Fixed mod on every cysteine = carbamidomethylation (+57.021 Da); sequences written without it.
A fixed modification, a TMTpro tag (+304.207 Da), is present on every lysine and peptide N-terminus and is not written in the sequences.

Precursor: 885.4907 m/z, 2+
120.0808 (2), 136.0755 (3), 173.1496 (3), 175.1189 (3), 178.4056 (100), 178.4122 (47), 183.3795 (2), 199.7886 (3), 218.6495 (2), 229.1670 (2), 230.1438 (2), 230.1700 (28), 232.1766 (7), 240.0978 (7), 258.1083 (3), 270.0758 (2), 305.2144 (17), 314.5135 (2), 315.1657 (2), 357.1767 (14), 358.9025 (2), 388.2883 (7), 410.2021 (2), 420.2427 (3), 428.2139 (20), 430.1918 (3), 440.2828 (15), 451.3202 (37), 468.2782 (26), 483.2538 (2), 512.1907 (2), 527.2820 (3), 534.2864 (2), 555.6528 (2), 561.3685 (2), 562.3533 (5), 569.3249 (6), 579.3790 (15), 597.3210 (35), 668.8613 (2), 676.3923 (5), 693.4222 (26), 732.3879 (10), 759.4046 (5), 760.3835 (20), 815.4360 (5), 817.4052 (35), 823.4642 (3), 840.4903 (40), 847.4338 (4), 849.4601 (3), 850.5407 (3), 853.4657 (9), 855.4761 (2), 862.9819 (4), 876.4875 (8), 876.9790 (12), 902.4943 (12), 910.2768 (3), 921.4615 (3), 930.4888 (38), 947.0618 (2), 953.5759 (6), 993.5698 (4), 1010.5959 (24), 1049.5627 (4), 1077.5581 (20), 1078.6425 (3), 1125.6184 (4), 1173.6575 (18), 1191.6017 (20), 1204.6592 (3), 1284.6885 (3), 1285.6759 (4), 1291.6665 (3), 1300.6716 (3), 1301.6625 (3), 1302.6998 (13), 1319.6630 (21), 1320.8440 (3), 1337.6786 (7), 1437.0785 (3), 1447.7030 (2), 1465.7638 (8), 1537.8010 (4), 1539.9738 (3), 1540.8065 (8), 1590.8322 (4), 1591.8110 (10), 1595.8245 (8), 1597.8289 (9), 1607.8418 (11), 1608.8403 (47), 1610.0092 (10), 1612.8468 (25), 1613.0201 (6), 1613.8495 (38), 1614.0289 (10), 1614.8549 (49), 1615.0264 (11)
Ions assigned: 451.3202 -> y1 +K, 579.3790 -> y2 +Q, 693.4222 -> y3 +N, 840.4903 -> y4 +F, 953.5759 -> y5 +I, 1010.5959 -> y6 +G, 1173.6575 -> y7 +Y, 1302.6998 -> y8 +E, 468.2782 -> b1 +Y, 597.3210 -> b2 +E, 760.3835 -> b3 +Y, 817.4052 -> b4 +G, 930.4888 -> b5 +I, 1077.5581 -> b6 +F, 1191.6017 -> b7 +N, 1319.6630 -> b8 +Q, 561.3685 -> y2-H2O, 562.3533 -> y2-NH3, 676.3923 -> y3-NH3, 823.4642 -> y4-NH3, 993.5698 -> y6-NH3, 1284.6885 -> y8-H2O, 1285.6759 -> y8-NH3, 440.2828 -> a1, 569.3249 -> a2, 732.3879 -> a3, 902.4943 -> a5, 1049.5627 -> a6, 1291.6665 -> a8, 876.4875 -> precursor-H2O(2+), 876.9790 -> precursor-NH3(2+), 120.0808 -> F immonium, 136.0755 -> Y immonium, 305.2144 -> whole tag
Ranking:
1. YEYGIFNQK (99%)
Modified residues: only the fixed ones
Chemical formula: C71[13C]14H126N14[15N]4O22
Monoisotopic mass: 1768.9645 Da
Share of listed intensity explained: 45%
Cleavages seen: 8 of 8
Protein's organism: Homo sapiens
Measured neutral mass: 1768.967 Da
Residues whose order the peaks leave open: none

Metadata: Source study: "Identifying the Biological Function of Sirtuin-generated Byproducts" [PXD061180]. Biological source: Homo sapiens. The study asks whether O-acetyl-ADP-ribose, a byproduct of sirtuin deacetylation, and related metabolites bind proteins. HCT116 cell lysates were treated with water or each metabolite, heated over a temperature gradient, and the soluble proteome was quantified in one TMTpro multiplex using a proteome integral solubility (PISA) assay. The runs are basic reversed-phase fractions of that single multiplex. Sample conditions: strain: HCT116; material: cell lysate; extract: soluble fraction after 48-58 °C heat gradient; multiplexed treatments: water control, O-acetyl-ADP-ribose, ADP-ribose, nicotinamide, NAD, AMP (1 mM each). The proteins underwent trypsin digestion. Tandem mass spectra were obtained on Orbitrap Fusion Lumos by means of HCD fragmentation.